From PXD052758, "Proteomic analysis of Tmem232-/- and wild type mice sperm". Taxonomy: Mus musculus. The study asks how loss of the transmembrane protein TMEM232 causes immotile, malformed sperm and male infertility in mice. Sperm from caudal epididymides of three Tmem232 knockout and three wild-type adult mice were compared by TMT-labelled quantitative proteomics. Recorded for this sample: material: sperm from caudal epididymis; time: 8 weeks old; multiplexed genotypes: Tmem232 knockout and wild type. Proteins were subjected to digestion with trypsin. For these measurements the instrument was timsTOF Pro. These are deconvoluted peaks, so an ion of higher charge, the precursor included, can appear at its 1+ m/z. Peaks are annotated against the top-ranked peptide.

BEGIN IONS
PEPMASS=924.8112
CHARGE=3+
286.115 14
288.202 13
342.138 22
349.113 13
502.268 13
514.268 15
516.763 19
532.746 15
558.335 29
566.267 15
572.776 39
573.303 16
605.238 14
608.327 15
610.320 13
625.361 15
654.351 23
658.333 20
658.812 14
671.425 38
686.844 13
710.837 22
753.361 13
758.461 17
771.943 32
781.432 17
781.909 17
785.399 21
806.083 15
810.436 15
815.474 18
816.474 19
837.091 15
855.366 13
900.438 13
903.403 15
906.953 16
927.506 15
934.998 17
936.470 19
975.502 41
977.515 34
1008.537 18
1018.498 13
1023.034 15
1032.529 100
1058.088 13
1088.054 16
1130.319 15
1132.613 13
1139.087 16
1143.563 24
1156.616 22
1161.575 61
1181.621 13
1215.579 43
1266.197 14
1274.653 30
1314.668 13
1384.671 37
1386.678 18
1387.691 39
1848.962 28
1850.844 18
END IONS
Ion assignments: 558.335: y5 | 671.425: y6 | 758.461: y7 | 815.474: y8 | 975.502: y9 | 1032.529: y10 | 516.763: y10++ | 1161.575: y11 | 1274.653: y12 | 903.403: b9 | 1215.579: b13 | 1314.668: b14 | 1143.563: y11-H2O | 572.776: y11-NH3++
Call: GMGSSQLQNLGAAVAILEGC[Carbamidomethyl]GSIQGVVR 0.90
Mods: carbamidomethylation on C20
Mass error: +2.1 ppm
Intensity explained: 35%
Cleavages seen: 11 of 27
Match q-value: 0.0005
Protein: Copper chaperone for superoxide dismutase (Ccs, Q9WU84)
Location: 77-104
Measured neutral mass: 2771.412 Da